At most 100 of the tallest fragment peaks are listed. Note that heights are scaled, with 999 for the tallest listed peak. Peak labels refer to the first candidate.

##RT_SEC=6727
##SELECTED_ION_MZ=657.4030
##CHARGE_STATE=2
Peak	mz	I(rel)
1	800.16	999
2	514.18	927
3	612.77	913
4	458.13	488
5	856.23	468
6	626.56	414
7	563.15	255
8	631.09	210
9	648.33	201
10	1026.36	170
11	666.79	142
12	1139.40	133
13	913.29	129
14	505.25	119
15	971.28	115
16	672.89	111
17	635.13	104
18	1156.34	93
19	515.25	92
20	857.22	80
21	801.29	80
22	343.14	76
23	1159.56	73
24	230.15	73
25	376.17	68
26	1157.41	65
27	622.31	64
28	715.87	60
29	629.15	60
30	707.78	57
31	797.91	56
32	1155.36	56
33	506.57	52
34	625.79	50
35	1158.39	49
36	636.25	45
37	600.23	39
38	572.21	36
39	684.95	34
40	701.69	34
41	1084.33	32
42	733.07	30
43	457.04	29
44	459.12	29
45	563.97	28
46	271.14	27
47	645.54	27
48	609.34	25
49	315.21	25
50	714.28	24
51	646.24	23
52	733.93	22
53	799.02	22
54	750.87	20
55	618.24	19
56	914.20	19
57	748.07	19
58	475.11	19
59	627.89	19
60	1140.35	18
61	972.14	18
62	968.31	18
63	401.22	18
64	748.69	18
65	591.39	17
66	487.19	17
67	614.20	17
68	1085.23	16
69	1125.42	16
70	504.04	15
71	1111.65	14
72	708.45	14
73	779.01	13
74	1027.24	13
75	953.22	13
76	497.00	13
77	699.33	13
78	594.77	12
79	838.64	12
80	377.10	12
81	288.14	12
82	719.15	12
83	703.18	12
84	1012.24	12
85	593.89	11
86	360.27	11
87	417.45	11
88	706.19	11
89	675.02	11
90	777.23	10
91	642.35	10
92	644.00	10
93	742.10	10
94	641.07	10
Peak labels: 514.18 (y4) | 629.15 (y5) | 856.23 (y8) | 971.28 (y9) | 343.14 (b1) | 458.13 (b2) | 572.21 (b4) | 800.16 (b6) | 913.29 (b7) | 1026.36 (b8) | 1139.40 (b9) | 648.33 (precursor-H2O++) | 459.12 (b2 M+1) | 801.29 (b6 M+1) | 857.22 (y8 M+1) | 914.20 (b7 M+1) | 972.14 (y9 M+1) | 1027.24 (b8 M+1) | 1140.35 (b9 M+1)
Ranking:
* [TMT6plex]-LDGGLDLLLR | almost certain
Theoretical neutral mass: 1312.7917 Da; Intensity explained: 49%; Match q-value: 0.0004; From protein: NAD(+) hydrolase SARM1 (Sarm1, Q6PDS3); Residues the ladder does not order: none

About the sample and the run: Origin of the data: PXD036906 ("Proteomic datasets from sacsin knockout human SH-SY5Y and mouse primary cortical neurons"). Species sampled: Mus musculus. The digestion used trypsin. Fragmentation method: CID. Fragments were measured at unit resolution, so match them within 0.5 m/z.